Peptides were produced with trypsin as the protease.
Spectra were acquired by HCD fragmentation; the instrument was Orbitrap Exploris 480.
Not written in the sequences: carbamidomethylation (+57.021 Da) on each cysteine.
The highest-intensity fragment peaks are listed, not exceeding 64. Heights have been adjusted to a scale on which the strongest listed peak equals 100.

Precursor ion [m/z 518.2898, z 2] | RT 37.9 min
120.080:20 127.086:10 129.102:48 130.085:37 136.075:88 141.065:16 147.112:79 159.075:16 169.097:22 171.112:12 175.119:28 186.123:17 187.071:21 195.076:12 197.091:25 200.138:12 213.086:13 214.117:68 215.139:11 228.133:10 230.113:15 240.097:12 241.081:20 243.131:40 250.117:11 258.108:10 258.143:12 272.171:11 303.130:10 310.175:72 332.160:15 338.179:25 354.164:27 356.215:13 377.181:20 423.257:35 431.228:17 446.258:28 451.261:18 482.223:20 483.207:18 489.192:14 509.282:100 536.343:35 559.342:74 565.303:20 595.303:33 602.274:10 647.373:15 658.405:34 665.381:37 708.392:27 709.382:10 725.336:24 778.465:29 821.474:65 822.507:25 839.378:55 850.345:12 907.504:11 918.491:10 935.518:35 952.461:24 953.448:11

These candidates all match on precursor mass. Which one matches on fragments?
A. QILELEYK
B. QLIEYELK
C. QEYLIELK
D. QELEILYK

D, namely QELEILYK.

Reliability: 99%
Peak annotations:
129.10 → y1-H2O
130.09 → y1-NH3
136.08 → Y immonium
147.11 → y1
215.14 → int EL-CO
230.11 → a2
240.10 → b2-H2O
241.08 → b2-NH3
243.13 → int EL
258.11 → b2
310.18 → y2
354.16 → b3-NH3
356.22 → int LEI
423.26 → y3
482.22 → b4-H2O
483.21 → b4-NH3
509.28 → parent-H2O^2+
536.34 → y4
595.30 → b5-H2O
647.37 → y5-H2O
665.38 → y5
708.39 → b6-H2O
709.38 → b6-NH3
778.47 → y6
907.50 → y7